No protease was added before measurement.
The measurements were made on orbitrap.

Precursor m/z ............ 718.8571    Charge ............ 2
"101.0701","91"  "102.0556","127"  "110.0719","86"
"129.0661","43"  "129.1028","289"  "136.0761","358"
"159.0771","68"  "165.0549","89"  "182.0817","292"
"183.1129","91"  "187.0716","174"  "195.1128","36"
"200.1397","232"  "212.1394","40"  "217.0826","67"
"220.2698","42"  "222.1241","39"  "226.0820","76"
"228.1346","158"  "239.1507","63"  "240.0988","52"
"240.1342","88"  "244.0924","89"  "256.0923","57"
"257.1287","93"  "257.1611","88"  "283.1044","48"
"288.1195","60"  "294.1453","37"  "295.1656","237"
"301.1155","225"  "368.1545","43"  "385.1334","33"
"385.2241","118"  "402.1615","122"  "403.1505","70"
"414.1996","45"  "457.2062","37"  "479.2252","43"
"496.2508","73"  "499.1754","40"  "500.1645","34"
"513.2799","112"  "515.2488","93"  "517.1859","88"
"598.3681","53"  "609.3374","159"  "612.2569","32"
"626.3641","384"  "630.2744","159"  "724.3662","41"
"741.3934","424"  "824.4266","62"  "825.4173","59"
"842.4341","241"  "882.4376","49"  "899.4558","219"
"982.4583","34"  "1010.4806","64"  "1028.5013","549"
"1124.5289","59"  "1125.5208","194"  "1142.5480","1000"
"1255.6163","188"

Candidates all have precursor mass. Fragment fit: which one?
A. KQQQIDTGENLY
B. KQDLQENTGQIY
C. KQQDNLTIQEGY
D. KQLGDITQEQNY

Candidate A: KQQQIDTGENLY. The counts of b and y ions that match are 12 for A, 5 for B, 4 for C and 3 for D.

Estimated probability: 99%
Identified fragments: immonium Q 101.0701, immonium E 102.0556, immonium Y 136.0761, internal TG 159.0771, y1 182.0817, internal GE 187.0716, internal NL-CO 200.1397, internal DT 217.0826, internal EN-H2O 226.0820, internal NL 228.1346, b2-H2O 239.1507, b2-NH3 240.1342, internal EN 244.0924, b2 257.1611, internal GEN-H2O 283.1044, internal TGE 288.1195, y2 295.1656, internal GEN 301.1155, b3 385.2241, internal TGEN 402.1615, internal GENL 414.1996, b4-NH3 496.2508, b4 513.2799, a5 598.3681, b5-NH3 609.3374, b5 626.3641, b6-NH3 724.3662, b6 741.3934, b7-H2O 824.4266, b7-NH3 825.4173, b7 842.4341, b8-NH3 882.4376, b8 899.4558, b9-H2O 1010.4806, b9 1028.5013, b10-H2O 1124.5289, b10-NH3 1125.5208, b10 1142.5480, b11 1255.6163